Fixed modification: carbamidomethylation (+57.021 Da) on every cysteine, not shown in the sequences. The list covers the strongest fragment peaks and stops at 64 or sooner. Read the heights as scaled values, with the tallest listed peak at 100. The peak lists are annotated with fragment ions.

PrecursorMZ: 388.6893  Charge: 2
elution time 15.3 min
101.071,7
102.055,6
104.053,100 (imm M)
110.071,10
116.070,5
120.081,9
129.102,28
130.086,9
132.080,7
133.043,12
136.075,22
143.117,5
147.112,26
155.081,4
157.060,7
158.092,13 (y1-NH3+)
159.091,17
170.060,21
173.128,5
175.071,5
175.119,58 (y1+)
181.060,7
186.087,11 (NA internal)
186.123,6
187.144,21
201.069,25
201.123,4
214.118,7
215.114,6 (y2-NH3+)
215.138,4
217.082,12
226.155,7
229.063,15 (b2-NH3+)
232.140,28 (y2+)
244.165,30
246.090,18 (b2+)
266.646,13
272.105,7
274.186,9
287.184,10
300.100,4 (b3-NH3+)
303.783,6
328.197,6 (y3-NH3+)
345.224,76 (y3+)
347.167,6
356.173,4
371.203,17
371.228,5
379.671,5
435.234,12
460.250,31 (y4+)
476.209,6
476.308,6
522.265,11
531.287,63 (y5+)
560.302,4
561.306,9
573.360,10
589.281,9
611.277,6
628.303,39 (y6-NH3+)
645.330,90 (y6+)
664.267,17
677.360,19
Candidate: MNADLGR - high, 99%
Modifications: none | Chemical formula: C30H53N11O11S | Calculated monoisotopic mass: 775.3647 Da | Precursor error: -0.8 ppm | Intensity explained: 52% | Bonds covered: 6 of 6 | From protein: Uncharacterized protein LOC116291892 isoform X2 (LOC116291892, A0A6P8HJE1)

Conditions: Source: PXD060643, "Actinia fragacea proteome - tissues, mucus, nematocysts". Origin (species): Actinia fragacea. Sample conditions: extract: SDT buffer protein extract, trypsin digest. Digestion of the proteins employed trypsin. Fragmentation: HCD; instrument: Q Exactive HF.